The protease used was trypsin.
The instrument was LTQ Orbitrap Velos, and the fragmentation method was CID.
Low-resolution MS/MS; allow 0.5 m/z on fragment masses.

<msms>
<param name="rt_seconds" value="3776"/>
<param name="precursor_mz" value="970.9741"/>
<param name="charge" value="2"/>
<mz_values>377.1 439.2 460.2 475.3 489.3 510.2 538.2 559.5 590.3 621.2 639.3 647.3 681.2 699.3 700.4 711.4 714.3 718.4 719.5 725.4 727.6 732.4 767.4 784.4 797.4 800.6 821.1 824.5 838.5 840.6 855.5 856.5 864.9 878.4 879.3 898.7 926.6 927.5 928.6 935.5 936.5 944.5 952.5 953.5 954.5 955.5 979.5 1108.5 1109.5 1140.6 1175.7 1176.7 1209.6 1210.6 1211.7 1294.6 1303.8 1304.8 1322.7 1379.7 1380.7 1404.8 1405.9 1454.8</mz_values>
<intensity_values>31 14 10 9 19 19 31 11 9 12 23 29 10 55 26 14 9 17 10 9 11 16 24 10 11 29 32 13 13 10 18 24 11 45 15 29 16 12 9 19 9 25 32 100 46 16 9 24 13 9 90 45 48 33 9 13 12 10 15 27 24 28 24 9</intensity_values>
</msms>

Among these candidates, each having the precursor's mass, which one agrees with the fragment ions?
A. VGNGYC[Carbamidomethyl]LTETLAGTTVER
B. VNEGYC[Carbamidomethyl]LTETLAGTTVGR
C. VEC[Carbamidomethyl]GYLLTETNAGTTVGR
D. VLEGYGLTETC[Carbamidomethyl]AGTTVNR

Answer: D
Ion matches (b and y): 2 for A, 1 for B, 4 for C and 14 for D.

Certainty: 0.99
Ion assignments:
489.3 y4
590.3 y5
647.3 y6
718.4 y7
878.4 y8
979.5 y9
1108.5 y10
1209.6 y11
1322.7 y12
1379.7 y13
800.6 y15++
864.9 y16++
732.4 b7
1294.6 b12
714.3 b7-H2O
944.5 b9-H2O
719.5 y7 13C
879.3 y8 13C
1109.5 y10 13C
1210.6 y11 13C
1380.7 y13 13C